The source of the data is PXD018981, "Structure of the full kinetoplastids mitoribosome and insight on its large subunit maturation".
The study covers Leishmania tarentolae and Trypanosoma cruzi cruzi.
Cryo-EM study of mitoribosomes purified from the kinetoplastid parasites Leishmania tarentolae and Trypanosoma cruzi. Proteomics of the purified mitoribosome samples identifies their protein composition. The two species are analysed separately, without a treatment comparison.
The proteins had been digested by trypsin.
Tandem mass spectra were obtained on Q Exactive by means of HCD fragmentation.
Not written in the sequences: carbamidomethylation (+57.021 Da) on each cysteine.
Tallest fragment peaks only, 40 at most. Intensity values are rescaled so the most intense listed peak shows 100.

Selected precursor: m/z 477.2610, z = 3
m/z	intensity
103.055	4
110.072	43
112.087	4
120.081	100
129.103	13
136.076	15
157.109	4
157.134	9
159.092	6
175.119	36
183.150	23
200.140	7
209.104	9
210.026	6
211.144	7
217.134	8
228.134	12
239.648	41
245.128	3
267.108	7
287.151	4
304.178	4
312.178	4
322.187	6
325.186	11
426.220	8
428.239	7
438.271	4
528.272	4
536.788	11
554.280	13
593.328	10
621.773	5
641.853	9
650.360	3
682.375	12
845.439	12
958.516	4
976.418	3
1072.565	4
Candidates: {"FPLNLYKQNHR": "99%"}
PTMs: none
Mass error: -1.0 ppm
Matched intensity: 76%
Bond coverage: 10 of 10
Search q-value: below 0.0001
Protein match: Uncharacterized protein (LtaPh_3642500, A0A640KVA3)
Location: 111-121
Protein's organism: Leishmania tarentolae
Fragment assignments:
110.07  imm H
112.09  imm R-17
120.08  imm F
136.08  imm Y
157.11  y1-18
175.12  y1
183.15  internal PL-28
200.14  internal LN-28
211.14  internal PL
217.13  a2
228.13  internal LN
245.13  b2
312.18  y2
325.19  internal PLN
426.22  y3
428.24  y10^3+
438.27  internal PLNL
528.27  y8-17^2+
536.79  y8^2+
554.28  y4
593.33  y9^2+
641.85  y10^2+
682.38  y5
845.44  y6
958.52  y7
1072.57  y8